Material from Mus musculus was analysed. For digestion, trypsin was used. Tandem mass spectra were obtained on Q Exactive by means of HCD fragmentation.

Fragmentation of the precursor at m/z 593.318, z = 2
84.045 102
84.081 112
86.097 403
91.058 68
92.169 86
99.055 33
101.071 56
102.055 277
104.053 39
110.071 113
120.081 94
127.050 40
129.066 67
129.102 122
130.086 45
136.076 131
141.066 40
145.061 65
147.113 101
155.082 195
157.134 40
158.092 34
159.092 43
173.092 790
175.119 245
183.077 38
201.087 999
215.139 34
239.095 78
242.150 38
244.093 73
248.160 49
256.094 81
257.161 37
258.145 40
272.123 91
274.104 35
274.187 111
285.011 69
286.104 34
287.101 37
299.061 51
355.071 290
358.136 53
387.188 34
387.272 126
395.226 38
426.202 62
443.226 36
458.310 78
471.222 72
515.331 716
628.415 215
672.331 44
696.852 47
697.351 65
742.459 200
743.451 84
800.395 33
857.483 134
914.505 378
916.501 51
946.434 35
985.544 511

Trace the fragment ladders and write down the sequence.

The 2+ precursor at m/z 593.318 corresponds to a neutral mass of 1184.621 Da.

The y series is read from the C-terminus and starts from water plus a proton (19.018):
y1 175.119: +156.101 = R
y2 274.187: +99.068 = V
y3 387.272: +113.085 = L/I
y4 458.310: +71.038 = A
y5 515.331: +57.021 = G
y6 628.415: +113.084 = L/I
y7 742.459: +114.044 = N
y8 857.483: +115.024 = D
y9 914.505: +57.022 = G
y10 985.544: +71.039 = A
From the end of the y ladder to the whole peptide (MH+): 200.08 = maybe A + E; order not shown

b series, N-terminal residue first, counted from a proton (1.007):
b2 201.087: +200.080 = maybe A + E; order not shown
b3 272.123: +71.036 = A

Partial sequence: (200.080 Da)AGDNLGALVR. L = Leu or Ile.

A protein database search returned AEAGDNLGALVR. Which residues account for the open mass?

The gap of 200.080 is AE, calculated 200.080.
The peptide's calculated mass is 1184.615 Da.

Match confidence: 99%
Annotation:
- imm(E-H2O), 84.05
- imm(L/I), 86.10
- AG-CO internal, 101.07
- imm(E), 102.06
- AG internal, 129.07
- y1-NH3, 158.09
- a2, 173.09
- y1, 175.12
- b2-H2O, 183.08
- b2, 201.09
- LGA internal, 242.15
- AGD internal, 244.09
- y2-NH3, 257.16
- b3, 272.12
- y2, 274.19
- GDN internal, 287.10
- AGDN internal, 358.14
- y3, 387.27
- y4, 458.31
- y5, 515.33
- y6, 628.42
- y7, 742.46
- y8, 857.48
- y9, 914.51
- y10, 985.54